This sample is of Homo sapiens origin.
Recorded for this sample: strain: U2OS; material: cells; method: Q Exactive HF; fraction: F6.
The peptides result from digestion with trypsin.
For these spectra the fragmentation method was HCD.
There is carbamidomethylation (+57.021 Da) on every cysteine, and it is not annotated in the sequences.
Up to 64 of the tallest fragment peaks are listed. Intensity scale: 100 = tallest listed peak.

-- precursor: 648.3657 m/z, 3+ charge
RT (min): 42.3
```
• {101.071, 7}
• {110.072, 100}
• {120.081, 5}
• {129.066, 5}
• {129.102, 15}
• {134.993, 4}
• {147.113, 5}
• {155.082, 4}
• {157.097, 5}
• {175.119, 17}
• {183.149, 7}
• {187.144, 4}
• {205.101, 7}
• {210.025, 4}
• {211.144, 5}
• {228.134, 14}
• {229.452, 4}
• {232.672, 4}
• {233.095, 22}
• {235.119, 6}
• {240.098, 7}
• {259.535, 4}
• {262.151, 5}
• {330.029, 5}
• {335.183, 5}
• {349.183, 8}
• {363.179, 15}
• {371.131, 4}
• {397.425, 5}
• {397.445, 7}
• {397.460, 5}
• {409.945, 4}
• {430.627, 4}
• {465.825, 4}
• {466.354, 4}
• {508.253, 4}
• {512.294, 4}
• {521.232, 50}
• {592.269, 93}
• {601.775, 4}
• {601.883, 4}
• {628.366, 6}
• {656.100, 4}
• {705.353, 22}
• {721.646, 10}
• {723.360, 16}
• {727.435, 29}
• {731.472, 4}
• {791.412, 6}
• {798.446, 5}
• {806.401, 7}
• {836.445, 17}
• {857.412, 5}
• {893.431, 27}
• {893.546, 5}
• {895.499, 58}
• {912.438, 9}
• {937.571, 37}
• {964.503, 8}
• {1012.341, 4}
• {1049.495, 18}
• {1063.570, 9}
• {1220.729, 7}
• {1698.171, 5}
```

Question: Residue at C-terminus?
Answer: Arginine (R)

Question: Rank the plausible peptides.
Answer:
- KTPTTVVPLISTIAGDSSR	0.99

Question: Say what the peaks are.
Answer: 592.269 [y6+]; 521.232 [y5+]; 937.571 [b9+]; 727.435 [b7+]; 893.431 [y9+]; 705.353 [y7+]; 175.119 [y1+]; 349.183 [y3+]; 1220.729 [b12-H2O+]; 806.401 [y8+]; 628.366 [b6+]; 262.151 [y2+]

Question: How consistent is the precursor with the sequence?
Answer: The theoretical value, m/z 648.3651, yields a relative error of +0.9 ppm.

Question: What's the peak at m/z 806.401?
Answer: The ion observed at m/z 806.401 is y8+. It represents the last 8 residues (TIAGDSSR), charge 1+.